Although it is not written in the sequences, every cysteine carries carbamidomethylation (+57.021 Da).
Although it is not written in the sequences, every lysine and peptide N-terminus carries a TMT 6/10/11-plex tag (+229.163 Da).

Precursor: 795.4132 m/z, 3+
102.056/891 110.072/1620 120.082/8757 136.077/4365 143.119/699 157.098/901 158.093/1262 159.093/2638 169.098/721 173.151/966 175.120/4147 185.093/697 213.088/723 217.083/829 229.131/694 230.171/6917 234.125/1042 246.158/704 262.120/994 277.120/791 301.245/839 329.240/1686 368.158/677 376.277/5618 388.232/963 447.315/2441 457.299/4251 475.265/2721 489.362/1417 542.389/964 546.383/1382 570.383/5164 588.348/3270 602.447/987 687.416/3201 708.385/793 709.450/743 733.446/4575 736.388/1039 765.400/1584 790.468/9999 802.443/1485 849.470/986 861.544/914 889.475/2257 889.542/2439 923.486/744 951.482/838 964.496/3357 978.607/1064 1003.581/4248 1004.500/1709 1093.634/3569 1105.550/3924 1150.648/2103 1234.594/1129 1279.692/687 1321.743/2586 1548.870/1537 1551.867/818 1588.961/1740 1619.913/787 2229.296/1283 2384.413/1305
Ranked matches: {"VQLYGVNFETDSDVLSAAAR": "very high"}
Mods: only the fixed ones
Elemental formula: C102[13C]4H167N26[15N]O35
Theoretical neutral mass: 2383.2222 Da
Precursor error: -1.9 ppm
Order not fixed by the main ion series: none
Peak assignments:
m/z 175.120: y1
m/z 246.158: y2
m/z 388.232: y4
m/z 475.265: y5
m/z 588.348: y6
m/z 687.416: y7
m/z 802.443: y8
m/z 889.475: y9
m/z 1004.500: y10
m/z 1105.550: y11
m/z 1234.594: y12
m/z 329.240: b1
m/z 457.299: b2
m/z 570.383: b3
m/z 733.446: b4
m/z 790.468: b5
m/z 889.542: b6
m/z 1003.581: b7
m/z 1150.648: b8
m/z 1279.692: b9
m/z 158.093: y1-NH3
m/z 229.131: y2-NH3
m/z 301.245: a1
m/z 542.389: a3
m/z 861.544: a6
m/z 157.098: GV internal
m/z 217.083: TD internal
m/z 234.125: NF-CO internal
m/z 262.120: NF internal
m/z 277.120: FE internal
m/z 102.056: E immonium
m/z 120.082: F immonium
m/z 136.077: Y immonium
m/z 230.171: intact tag

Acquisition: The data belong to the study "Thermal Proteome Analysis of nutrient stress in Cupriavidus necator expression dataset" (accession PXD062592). The sample under study is from Cupriavidus necator H16. Sample details: strain: H16; material: cells. Protein cleavage by trypsin. Run on Q Exactive. These are deconvoluted peaks, so an ion of higher charge, the precursor included, can appear at its 1+ m/z.